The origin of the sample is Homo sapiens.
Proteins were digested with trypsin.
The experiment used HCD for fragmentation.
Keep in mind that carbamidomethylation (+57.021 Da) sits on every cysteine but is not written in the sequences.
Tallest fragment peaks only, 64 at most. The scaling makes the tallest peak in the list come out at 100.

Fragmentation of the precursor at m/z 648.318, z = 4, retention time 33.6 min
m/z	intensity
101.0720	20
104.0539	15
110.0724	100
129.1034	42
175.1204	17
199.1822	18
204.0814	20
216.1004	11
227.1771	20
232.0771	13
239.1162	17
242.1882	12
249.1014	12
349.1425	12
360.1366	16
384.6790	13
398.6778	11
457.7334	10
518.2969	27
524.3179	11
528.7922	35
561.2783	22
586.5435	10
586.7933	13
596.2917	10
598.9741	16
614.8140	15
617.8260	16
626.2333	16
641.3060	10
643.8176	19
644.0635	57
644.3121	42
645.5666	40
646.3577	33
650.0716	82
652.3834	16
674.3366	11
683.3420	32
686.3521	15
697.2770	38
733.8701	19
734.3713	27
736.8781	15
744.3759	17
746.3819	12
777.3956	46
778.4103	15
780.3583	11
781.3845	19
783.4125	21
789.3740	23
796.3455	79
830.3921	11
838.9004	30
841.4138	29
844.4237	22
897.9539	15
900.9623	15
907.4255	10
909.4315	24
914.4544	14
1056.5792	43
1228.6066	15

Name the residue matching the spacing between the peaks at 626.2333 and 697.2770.
The two peaks differ by 71.0437; this matches alanine (A), residue mass 71.0371.

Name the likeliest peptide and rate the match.
1. CAQHEAVLSQTHTNVHMQTIER | 99%

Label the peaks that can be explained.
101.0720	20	imm Q
104.0539	15	imm M
110.0724	100	imm H
129.1034	42	n/a
175.1204	17	y1
199.1822	18	n/a
204.0814	20	a2
216.1004	11	int(SQ)
227.1771	20	n/a
232.0771	13	b2
239.1162	17	int(TH)
242.1882	12	n/a
249.1014	12	b4^2
349.1425	12	b6^2
360.1366	16	b3
384.6790	13	n/a
398.6778	11	b7^2
457.7334	10	y7^2
518.2969	27	y4
524.3179	11	n/a
528.7922	35	n/a
561.2783	22	y14^3
586.5435	10	n/a
586.7933	13	n/a
596.2917	10	n/a
598.9741	16	y15^3
614.8140	15	y10^2
617.8260	16	n/a
626.2333	16	b5
641.3060	10	n/a
643.8176	19	precursor-H2O^4
644.0635	57	precursor-NH3^4
644.3121	42	precursor-NH3^4 isotope
645.5666	40	n/a
646.3577	33	y5
650.0716	82	n/a
652.3834	16	n/a
674.3366	11	y11-H2O^2
683.3420	32	y11^2
686.3521	15	n/a
697.2770	38	b6
733.8701	19	y12^2
734.3713	27	y12^2 isotope
736.8781	15	n/a
744.3759	17	y19^3
746.3819	12	n/a
777.3956	46	y6
778.4103	15	n/a
780.3583	11	b14-H2O^2
781.3845	19	n/a
783.4125	21	n/a
789.3740	23	b14^2
796.3455	79	b7
830.3921	11	b15-NH3^2
838.9004	30	b15^2
841.4138	29	y14^2
844.4237	22	n/a
897.9539	15	y15^2
900.9623	15	n/a
907.4255	10	b16^2
909.4315	24	b8
914.4544	14	y7
1056.5792	43	n/a
1228.6066	15	n/a

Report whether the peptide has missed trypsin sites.
Count: 0.

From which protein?
Serologically defined colon cancer antigen 8 (SDCCAG8, Q86SQ7), residues 286 to 307.

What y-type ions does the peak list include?
y1, y4, y5, y6, y7, y10, y11, y12, y14, y15 and y19.

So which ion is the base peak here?
mz=110.0724; ion=imm H; description=the immonium ion of histidine